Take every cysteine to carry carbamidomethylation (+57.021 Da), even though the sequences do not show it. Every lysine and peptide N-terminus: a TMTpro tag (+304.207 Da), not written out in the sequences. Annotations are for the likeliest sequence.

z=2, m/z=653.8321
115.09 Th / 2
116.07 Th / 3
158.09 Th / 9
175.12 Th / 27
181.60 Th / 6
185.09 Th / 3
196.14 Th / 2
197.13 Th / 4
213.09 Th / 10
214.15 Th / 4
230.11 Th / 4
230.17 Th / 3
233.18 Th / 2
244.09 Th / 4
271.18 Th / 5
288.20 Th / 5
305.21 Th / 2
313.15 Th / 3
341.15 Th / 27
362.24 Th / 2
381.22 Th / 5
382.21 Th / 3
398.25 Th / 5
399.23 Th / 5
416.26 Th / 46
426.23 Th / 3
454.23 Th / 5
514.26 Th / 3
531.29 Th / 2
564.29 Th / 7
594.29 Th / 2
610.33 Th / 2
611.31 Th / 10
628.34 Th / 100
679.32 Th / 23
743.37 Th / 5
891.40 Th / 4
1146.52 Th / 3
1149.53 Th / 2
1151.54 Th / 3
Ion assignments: y_1 +R (175.12), y_2 +I (288.20), y_3 +Q (416.26), y_4 +D (531.29), y_5 +P (628.34), y_6 +D (743.37), b_1 +G (362.24), b_3 +SD (564.29), b_4 +D (679.32), b_6 +PD (891.40), y_1-NH3 (158.09), y_2-NH3 (271.18), y_3-H2O (398.25), y_3-NH3 (399.23), y_4-NH3 (514.26), y_5-H2O (610.33), y_5-NH3 (611.31), int(DP-CO) (185.09), int(DP) (213.09), int(DQ) (244.09), int(PDQ) (341.15), int(PDQI) (454.23), tag ion (305.21)
Peptide matches:
1. GSDDPDQIR, 99%
PTMs: only the fixed ones; Calculated mass: 1305.6485 Da; Explained intensity: 85%; Bonds covered: 7 of 8; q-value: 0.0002; Species: Mus musculus; Order not shown by the fragments: S2-D3

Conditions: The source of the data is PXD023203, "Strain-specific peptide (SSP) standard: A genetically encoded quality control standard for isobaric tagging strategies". This one is from Mus musculus. Conditions of this sample: material: liver; mixed channels: liver from 8 mouse strains (129S1/SvImJ, A/J, C57BL/6J, CAST/EiJ, NOD/ShiLtJ, NZO/HlLtJ, PWK/PhJ, WSB/EiJ). Peptides were generated by digestion with trypsin. Fragment spectra were generated by HCD and measured on Orbitrap Eclipse.